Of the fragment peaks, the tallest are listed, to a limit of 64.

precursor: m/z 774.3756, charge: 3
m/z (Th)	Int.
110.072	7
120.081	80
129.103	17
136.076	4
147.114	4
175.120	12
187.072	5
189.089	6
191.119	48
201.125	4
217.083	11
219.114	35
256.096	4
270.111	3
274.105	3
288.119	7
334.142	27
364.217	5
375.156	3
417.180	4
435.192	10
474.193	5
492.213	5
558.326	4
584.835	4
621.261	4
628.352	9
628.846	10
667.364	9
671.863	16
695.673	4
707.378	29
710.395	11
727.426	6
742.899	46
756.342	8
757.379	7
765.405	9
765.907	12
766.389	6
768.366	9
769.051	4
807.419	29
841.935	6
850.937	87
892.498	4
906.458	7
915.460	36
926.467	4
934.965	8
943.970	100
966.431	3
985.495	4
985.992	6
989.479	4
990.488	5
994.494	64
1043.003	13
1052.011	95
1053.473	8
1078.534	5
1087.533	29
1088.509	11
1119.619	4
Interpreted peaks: 120.081 [imm. F] | 175.120 [y1] | 187.072 [internal-AD] | 189.089 [internal-DT-28] | 191.119 [a2] | 217.083 [internal-DT] | 219.114 [b2] | 256.096 [internal-DTG-18] | 270.111 [internal-ADT-18] | 274.105 [internal-DTG] | 288.119 [internal-ADT] | 334.142 [b3] | 364.217 [y6^2] | 375.156 [internal-TGES] | 417.180 [b4-18] | 435.192 [b4] | 492.213 [b5] | 584.835 [y11^2] | 621.261 [b6] | 628.352 [y12^2] | 671.863 [y13^2] | 707.378 [y14^2] | 710.395 [y6-17] | 727.426 [y6] | 742.899 [y15^2] | 768.366 [parent-18^3] | 807.419 [y16^2] | 841.935 [y17-18^2] | 850.937 [y17^2] | 906.458 [y18-18^2] | 915.460 [y18^2] | 934.965 [y19-18^2] | 943.970 [y19^2] | 985.495 [y20-18^2] | 985.992 [y20-18^2 13C] | 994.494 [y20^2] | 1043.003 [y21-18^2] | 1052.011 [y21^2] | 1087.533 [y22^2]
Leading candidate: FADTGESEAASSAGEALPGERLR (prob. 99%)
Calculated mass: 2320.0931 Da; Precursor mass error: +5.1 ppm; Cleavages seen: 14 of 22; Source protein: Uncharacterized protein (DVU_1370, Q72CB3); Protein positions: 102-124; Taxon: Nitratidesulfovibrio vulgaris; Precursor neutral mass: 2320.105 Da

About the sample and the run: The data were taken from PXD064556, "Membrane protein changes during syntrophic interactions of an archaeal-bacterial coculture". Species listed for the study: Nitratidesulfovibrio vulgaris str. Hildenborough and Methanococcus maripaludis S2. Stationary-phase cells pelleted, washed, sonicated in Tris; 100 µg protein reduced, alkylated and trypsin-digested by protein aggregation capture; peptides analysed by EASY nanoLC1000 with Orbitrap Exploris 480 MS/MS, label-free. Sample conditions: material: whole cells; medium: CCMA medium, anaerobic, 37 °C; time: stationary phase. Protease: trypsin. Instrument: Orbitrap Exploris 480 (fragmentation by HCD).